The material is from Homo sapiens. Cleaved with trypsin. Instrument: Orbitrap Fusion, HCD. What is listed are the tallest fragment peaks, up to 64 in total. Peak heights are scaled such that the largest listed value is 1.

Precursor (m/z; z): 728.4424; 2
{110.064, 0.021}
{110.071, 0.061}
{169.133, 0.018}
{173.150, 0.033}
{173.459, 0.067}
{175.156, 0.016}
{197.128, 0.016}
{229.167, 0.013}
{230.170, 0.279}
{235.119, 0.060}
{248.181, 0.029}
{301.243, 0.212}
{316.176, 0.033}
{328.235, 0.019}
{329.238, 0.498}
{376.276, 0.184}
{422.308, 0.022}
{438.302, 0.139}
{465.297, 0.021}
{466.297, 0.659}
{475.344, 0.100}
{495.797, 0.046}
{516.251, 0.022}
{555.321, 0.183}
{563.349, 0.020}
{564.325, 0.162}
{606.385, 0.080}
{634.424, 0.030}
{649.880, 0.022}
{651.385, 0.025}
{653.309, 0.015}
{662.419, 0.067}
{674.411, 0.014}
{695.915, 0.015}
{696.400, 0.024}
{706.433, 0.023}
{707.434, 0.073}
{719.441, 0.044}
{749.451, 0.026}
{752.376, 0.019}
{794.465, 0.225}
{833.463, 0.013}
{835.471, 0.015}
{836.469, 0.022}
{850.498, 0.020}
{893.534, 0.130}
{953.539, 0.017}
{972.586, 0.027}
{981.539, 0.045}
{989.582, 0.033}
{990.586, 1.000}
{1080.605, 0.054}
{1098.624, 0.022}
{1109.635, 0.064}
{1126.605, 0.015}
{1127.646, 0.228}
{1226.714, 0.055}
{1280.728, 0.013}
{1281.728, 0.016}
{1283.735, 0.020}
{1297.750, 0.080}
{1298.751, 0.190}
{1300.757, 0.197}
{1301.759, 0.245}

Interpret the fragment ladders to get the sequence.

The 2+ precursor at m/z 728.4424 corresponds to a neutral mass of 1454.870 Da.

y ladder (C-terminus first), start = water + proton (19.018):
y1 376.276: +357.258 = K(+229.16)
y2 475.344: +99.068 = V
y3 606.385: +131.041 = M
y4 707.434: +101.049 = T
y5 794.465: +87.031 = S
y6 893.534: +99.069 = V
y7 990.586: +97.052 = P
y8 1127.646: +137.060 = H
How far from the last y ion to MH+? 328.23 = V with the terminal +229.16

In the b series, reading runs from the N-terminus and begins at a proton (1.007):
b1 329.238: +328.231 = V with the terminal +229.16
b2 466.297: +137.059 = H
b3 563.349: +97.052 = P
b4 662.419: +99.070 = V
b5 749.451: +87.032 = S
b6 850.498: +101.047 = T
b7 981.539: +131.041 = M
b8 1080.605: +99.066 = V
The gap from the last b ion to the whole peptide (MH+, less water) is 357.26, which corresponds to K(+229.16)

The peptide (tmt)-VHPVSTMVK(tmt) is the match, with a theoretical mass of 1454.869 Da.

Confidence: firm, 99%
Ion assignments: 376.276: y(1); 475.344: y(2); 606.385: y(3); 707.434: y(4); 794.465: y(5); 893.534: y(6); 990.586: y(7); 495.797: y(7)++; 1127.646: y(8); 564.325: y(8)++; 329.238: b(1); 466.297: b(2); 563.349: b(3); 662.419: b(4); 749.451: b(5); 850.498: b(6); 981.539: b(7); 1080.605: b(8); 1109.635: y(8)-H2O; 555.321: y(8)-H2O++; 301.243: a(1); 438.302: a(2); 634.424: a(4); 953.539: a(7); 719.441: parent-H2O++; 169.133: internal-PV-CO; 197.128: internal-PV; 235.119: internal-HP; 516.251: internal-PVSTM; 110.071: imm. H; 230.170: intact tag